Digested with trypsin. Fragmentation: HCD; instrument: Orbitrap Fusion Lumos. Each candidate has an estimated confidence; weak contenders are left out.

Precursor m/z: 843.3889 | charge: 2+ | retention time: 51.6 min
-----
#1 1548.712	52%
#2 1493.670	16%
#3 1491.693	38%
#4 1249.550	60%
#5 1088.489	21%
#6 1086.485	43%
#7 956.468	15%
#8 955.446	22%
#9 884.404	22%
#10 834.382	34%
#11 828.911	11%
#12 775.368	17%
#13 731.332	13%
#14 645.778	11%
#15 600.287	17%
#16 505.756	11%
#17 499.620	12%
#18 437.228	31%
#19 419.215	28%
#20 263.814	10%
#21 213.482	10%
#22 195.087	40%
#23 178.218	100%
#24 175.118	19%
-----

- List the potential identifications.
  HGK[GG]YMAC[Carbamidomethyl]C[Carbamidomethyl]LLYR (0.99)

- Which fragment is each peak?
  y1 = 175.118, b2 = 195.087, b3-18 = 419.215, b3 = 437.228, b4 = 600.287, b5 = 731.332, precursor-18^2 = 834.382, y6 = 884.404, y7 = 955.446, y8 = 1086.485, y9 = 1249.550, y10 = 1491.693, y11 = 1548.712

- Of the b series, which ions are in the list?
  b2, b3, b4 and b5.